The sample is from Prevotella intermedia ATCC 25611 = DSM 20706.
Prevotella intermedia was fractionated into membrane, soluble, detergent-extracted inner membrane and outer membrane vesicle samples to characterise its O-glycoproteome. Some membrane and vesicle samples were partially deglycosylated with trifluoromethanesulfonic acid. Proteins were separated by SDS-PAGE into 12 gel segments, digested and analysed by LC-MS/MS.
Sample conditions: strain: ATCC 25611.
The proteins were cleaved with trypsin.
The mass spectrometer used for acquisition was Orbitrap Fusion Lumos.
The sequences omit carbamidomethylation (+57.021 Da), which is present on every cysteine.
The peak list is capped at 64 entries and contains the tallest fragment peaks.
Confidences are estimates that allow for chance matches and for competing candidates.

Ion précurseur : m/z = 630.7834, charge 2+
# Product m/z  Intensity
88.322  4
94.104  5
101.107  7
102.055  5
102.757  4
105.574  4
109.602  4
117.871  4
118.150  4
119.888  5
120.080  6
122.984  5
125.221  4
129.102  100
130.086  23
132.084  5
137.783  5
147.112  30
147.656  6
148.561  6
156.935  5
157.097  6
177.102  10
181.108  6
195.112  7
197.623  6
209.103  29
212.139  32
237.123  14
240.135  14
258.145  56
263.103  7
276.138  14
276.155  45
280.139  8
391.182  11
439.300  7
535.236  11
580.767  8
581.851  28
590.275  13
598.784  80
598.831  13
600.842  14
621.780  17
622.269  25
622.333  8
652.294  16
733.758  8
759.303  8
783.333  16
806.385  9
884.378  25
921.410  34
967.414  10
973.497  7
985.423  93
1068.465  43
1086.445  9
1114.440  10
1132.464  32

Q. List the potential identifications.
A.
1) KM(ox)TTMNFDEK - 0.99

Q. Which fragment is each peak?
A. {"147.112": "y1", "276.155": "y2", "391.182": "y3", "652.294": "y5", "783.333": "y6", "884.378": "y7", "1132.464": "y9", "276.138": "b2", "129.102": "y1-H2O", "130.086": "y1-NH3", "258.145": "y2-H2O", "1068.465": "y9-CH4SO", "212.139": "b2-CH4SO", "806.385": "b7-CH4SO", "921.410": "b8-CH4SO", "101.107": "a1", "598.784": "precursor-CH4SO(2+)", "621.780": "precursor-H2O(2+)", "622.269": "precursor-NH3(2+)", "263.103": "FD internal", "102.055": "imm E", "120.080": "imm F"}

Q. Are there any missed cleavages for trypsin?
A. Missed cleavage count: 1; located after K1.

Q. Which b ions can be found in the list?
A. b2.

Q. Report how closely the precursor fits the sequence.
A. Calc. m/z 630.7836, error -0.3 ppm.

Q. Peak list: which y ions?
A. y1, y2, y3, y5, y6, y7 and y9.